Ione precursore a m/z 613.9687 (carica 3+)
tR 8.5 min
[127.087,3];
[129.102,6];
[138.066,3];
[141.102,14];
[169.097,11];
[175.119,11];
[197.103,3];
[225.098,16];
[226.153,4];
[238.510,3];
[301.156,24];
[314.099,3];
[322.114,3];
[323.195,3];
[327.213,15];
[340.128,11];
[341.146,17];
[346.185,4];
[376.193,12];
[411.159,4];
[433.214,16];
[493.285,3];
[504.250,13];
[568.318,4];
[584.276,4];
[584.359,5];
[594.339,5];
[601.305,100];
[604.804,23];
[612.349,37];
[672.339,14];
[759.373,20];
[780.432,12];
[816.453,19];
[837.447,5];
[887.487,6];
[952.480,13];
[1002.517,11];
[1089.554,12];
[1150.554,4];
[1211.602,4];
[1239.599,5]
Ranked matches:
* RVAPSTPAGDESAPASGGGR - 0.99
Mods: none; Formula: C74H122N26O29; Monoisotopic mass: 1838.8871 Da; Error: -1.5 ppm; Intensity explained: 69%; Bonds covered: 12 of 19; Source protein: Uncharacterized protein (MXAN_3776, Q1D5W5); Residues: 192-211; Organism: Myxococcus xanthus; Observed mass: 1838.884 Da; Stretches of unproven order: R1-A3, P4-T6, P7-A8
Peak identities: y(1) at 175.119, y(4) at 346.185, y(5) at 433.214, y(6) at 504.250, y(7) at 601.305, y(7) 2+ at 301.156, y(8) at 672.339, y(9) at 759.373, b(3) at 327.213, b(6) at 612.349, b(8) at 780.432, b(9) at 837.447, b(10) at 952.480, b(13) at 1239.599, y(7)-NH3 at 584.276, b(5)-H2O at 493.285, b(6)-H2O at 594.339, b(12)-H2O at 1150.554, a(13) at 1211.602, int AP-CO at 141.102, int AP at 169.097, int PAGD at 341.146

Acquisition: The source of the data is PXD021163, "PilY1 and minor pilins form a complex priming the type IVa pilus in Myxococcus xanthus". The biological source of the sample is Myxococcus xanthus DK 1622. Recorded for this sample: strain: DK1622 derivative. Proteolysis: trypsin. Data were collected on Q Exactive.